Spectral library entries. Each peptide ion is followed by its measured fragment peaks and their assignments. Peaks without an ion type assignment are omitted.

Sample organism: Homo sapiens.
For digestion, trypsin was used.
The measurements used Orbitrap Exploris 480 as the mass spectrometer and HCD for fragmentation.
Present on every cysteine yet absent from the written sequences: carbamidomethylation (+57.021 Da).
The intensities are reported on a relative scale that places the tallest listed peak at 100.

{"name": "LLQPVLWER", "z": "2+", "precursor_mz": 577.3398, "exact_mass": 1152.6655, "moz": [169.1331,175.1187,197.1282,199.1800,227.1747,242.1497,304.1592,310.2112,355.2338,400.2256,455.2502,473.2131,490.2406,603.3229,702.3893,782.4216,799.4438,909.4913,910.4793,927.5031], "int": [2,6,2,26,15,5,5,2,7,6,24,2,10,12,5,2,100,3,7,21], "ann": ["internal PV-CO","y1+","internal PV","a2+","b2+","internal LQ","y2+","internal PVL","b3+","y6++","y7-H2O++","y3-NH3+","y3+","y4+","y5+","y6-NH3+","y6+","y7-H2O+","y7-NH3+","y7+"]}
Posterior probability: 99%

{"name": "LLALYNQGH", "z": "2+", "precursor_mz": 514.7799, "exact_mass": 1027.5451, "moz": [110.0709,136.0758,156.0757,157.1331,185.1273,199.1798,213.0978,227.1744,298.2109,323.1451,324.1291,341.1566,455.2001,618.2601,731.3435,785.3522,802.3805,915.4633], "int": [4,11,13,12,11,100,16,61,31,4,4,11,27,55,34,10,97,9], "ann": ["immonium H","immonium Y","y1+","internal LA-CO","internal LA","a2+","y2+","b2+","b3+","y3-H2O+","y3-NH3+","y3+","y4+","y5+","y6+","y7-NH3+","y7+","y8+"]}
Posterior probability: 99%

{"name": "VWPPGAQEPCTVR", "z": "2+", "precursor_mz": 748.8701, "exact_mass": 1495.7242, "moz": [175.1181,258.1600,286.1542,557.7676,580.2731,606.2939,632.3162,761.3532,889.4177,1017.4816,1114.5272,1211.5817], "int": [1,3,5,11,1,100,4,1,1,3,8,8], "ann": ["y1+","a2+","b2+","y10++","internal PPGAQE","y11++","y5+","y6+","y7+","y9+","y10+","y11+"]}
Posterior probability: 99%